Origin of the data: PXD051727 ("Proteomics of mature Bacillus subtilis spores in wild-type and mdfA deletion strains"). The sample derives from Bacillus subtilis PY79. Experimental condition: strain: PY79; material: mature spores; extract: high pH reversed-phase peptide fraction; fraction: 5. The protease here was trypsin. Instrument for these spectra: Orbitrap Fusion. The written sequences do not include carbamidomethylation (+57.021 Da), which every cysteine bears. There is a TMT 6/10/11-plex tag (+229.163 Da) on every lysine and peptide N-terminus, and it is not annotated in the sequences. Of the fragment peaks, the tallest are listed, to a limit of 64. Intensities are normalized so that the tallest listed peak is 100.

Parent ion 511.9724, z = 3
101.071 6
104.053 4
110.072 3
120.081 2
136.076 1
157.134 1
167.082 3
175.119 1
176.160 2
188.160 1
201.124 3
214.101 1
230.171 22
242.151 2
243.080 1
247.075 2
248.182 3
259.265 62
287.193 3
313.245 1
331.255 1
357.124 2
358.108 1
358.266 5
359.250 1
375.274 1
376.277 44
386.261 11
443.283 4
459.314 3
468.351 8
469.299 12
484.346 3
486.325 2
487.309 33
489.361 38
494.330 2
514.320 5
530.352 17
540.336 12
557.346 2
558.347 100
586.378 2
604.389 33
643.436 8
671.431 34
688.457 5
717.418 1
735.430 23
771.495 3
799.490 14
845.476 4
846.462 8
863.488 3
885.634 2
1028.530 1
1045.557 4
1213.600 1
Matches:
* GVTALQMDIK, probability 0.99
Molecular formula: C62[13C]8H122N14[15N]2O19S
Calculated mass: 1532.9002 Da
Precursor error: -3.1 ppm
Share of listed intensity explained: 79%
Bonds covered: 9 of 9
From protein: Polyribonucleotide nucleotidyltransferase (pnp, P50849)
Protein positions: 502-511
Protein's organism: Bacillus subtilis
Measured neutral mass: 1532.895 Da
Order not fixed by the main ion series: none
Identified fragments:
101.071: immonium Q
104.053: immonium M
201.124: int. VT
230.171: cleaved tag
242.151: int. LQ
247.075: int. MD
287.193: b1
358.266: a2
359.250: y1-NH3
376.277: y1
386.261: b2
459.314: a3
469.299: b3-H2O
487.309: b3
489.361: y2
530.352: a4
540.336: b4-H2O
558.347: b4
586.378: y3-H2O
604.389: y3
643.436: a5
671.431: b5
717.418: y4-H2O
735.430: y4
771.495: a6
799.490: b6
845.476: y5-H2O
846.462: y5-NH3
863.488: y5
1028.530: b8-NH3
1045.557: b8